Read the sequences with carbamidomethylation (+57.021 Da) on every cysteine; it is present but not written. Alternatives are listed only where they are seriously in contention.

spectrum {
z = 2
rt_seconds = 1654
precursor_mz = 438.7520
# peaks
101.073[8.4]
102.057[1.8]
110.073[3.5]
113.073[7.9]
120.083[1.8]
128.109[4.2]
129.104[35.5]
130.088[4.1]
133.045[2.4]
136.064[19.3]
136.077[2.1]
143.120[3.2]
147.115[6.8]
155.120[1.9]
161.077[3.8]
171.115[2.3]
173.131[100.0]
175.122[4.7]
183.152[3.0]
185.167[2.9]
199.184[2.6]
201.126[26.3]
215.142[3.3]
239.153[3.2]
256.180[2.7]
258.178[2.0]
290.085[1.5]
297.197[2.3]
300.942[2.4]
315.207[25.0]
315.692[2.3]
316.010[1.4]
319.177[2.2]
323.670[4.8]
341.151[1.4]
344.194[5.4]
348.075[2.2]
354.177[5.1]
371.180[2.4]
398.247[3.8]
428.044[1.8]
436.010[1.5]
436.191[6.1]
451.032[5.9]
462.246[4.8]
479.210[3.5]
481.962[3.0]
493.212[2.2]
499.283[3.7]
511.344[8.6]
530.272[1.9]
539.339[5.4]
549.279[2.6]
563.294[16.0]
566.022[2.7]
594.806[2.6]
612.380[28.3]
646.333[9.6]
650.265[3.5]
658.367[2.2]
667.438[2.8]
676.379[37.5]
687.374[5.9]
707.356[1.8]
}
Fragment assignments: 147.12: y1 | 315.21: y3 | 462.25: y4 | 563.29: y5 | 676.38: y6 | 201.13: b2 | 129.10: y1-H2O | 130.09: y1-NH3 | 297.20: y3-H2O | 398.25: y4-CH4SO | 612.38: y6-CH4SO | 658.37: y6-H2O | 173.13: a2 | 215.14: IT internal
Peptide call: TVITM(+15.99)PAK
How sure: almost certain
Lower-ranked matches: none found
Modifications: oxidation on M5; Chemical formula: C38H69N9O12S; Error: +12.3 ppm; Matched intensity: 61%; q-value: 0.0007; From protein: Large ribosomal subunit protein bL9 (rplI, A0AAW9K4U2); Protein's organism: Carnobacterium maltaromaticum; Observed mass: 875.489 Da; Residues whose order the peaks leave open: T1-V2, P6-A7
Likely also present: VRPSVKPICEK, 3+, precursor 438.26. Ions: 256.18: b2 | 436.19: y3 | 539.34: b5 | 549.28: y4 | 646.33: y5 | 667.44: b6

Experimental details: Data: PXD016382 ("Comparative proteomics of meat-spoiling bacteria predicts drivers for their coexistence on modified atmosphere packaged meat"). Sample conditions: material: bacterial cells; medium: meat simulation medium; time: exponential growth phase. The digestion used trypsin. Acquisition details: instrument Q Exactive HF-X, fragmentation HCD.